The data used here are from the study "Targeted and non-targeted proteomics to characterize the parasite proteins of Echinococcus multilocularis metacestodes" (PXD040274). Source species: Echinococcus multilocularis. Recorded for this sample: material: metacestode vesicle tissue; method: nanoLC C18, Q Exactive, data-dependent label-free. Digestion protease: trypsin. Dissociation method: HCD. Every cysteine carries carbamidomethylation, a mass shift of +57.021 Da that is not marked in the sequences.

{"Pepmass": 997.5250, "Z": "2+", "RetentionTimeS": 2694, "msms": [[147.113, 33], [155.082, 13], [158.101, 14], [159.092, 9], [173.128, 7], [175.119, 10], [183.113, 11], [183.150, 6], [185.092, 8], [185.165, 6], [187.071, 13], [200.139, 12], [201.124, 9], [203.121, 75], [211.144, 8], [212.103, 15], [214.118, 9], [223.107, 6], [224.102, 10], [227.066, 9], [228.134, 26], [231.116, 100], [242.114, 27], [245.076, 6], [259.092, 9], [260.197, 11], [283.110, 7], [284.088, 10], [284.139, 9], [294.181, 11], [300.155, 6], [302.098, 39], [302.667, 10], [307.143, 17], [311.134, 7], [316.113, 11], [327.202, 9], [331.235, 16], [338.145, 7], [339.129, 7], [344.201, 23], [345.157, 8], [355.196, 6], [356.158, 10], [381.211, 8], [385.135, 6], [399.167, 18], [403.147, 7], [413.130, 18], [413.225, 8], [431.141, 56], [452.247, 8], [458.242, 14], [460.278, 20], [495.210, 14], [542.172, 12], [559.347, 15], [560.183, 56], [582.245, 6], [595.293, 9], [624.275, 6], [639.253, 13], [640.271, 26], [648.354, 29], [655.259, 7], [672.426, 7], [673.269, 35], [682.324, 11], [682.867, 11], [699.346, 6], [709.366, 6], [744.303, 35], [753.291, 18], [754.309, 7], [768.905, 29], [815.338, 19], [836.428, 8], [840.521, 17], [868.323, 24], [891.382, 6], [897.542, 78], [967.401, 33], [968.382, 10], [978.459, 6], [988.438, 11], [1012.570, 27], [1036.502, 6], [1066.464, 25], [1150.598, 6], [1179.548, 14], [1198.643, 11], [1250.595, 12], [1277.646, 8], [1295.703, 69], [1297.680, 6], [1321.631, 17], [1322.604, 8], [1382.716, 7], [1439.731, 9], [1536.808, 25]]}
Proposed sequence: MVINPGSPWDGPALVEALK
Match confidence: almost certain, 99%
Calculated monoisotopic mass: 1993.0343 Da | Share of listed intensity explained: 51% | Bonds covered: 14 of 18 | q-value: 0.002 | From protein: TonB box domain containing protein (EmuJ_001158400, A0A068YGR0) | Position in protein: 61-79 | Organism: Echinococcus multilocularis | Observed mass: 1993.035 Da | Specificity: one end was not made by the enzyme
Interpreted peaks:
147.11 → y1
155.08 → int PG
159.09 → imm W
185.09 → int SP
200.14 → int IN-CO
203.12 → a2
212.10 → int NP
224.10 → int PGS-H2O
228.13 → int IN
231.12 → b2
242.11 → int PGS
260.20 → y2
284.14 → int PW
300.16 → int VEA
327.20 → int VIN
331.24 → y3
344.20 → b3
356.16 → int NPGS
399.17 → int PWD
458.24 → b4
460.28 → y4
559.35 → y5
595.29 → b6-NH3
624.28 → int PWDGPA
640.27 → int PGSPWD
648.35 → y12^2
672.43 → y6
682.32 → b7-NH3
682.87 → y13-H2O^2
699.35 → b7
768.91 → y15^2
840.52 → y8
897.54 → y9
1012.57 → y10
1198.64 → y11
1295.70 → y12
1536.81 → y15